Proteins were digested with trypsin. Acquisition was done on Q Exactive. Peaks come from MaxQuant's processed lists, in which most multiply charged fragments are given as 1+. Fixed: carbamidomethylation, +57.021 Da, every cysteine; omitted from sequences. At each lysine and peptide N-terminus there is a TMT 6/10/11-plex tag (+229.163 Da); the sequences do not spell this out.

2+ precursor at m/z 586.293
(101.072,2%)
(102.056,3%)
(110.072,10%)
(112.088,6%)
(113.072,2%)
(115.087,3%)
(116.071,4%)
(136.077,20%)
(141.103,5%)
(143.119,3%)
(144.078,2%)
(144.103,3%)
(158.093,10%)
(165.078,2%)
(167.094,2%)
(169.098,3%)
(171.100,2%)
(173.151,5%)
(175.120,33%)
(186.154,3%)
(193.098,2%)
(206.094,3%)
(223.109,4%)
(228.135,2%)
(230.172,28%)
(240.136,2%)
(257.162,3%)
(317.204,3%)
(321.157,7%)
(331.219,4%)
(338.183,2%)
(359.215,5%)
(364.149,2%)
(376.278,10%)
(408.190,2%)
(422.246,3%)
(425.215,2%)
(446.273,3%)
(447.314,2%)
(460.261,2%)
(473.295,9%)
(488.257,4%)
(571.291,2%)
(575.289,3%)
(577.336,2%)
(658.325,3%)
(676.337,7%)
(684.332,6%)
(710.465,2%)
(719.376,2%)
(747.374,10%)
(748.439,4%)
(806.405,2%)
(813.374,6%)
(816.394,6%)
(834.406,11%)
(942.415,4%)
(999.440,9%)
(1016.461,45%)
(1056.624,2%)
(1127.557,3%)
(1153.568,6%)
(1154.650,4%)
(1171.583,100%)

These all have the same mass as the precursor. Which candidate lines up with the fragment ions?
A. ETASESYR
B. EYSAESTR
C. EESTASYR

Option C. How many b and y ions does each candidate match? 8 for A, 3 for B and 11 for C.

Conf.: 99%
Ions assigned:
m/z 102.056: imm E
m/z 112.088: imm R-17
m/z 136.077: imm Y
m/z 158.093: y1-17
m/z 175.120: y1
m/z 230.172: cleaved tag
m/z 321.157: y2-17
m/z 331.219: a1
m/z 338.183: y2
m/z 359.215: b1
m/z 408.190: y3-17
m/z 425.215: y3
m/z 460.261: a2
m/z 488.257: b2
m/z 575.289: b3
m/z 658.325: b4-18
m/z 676.337: b4
m/z 684.332: y6
m/z 719.376: a5
m/z 747.374: b5
m/z 813.374: y7
m/z 816.394: b6-18
m/z 834.406: b6
m/z 1171.583: p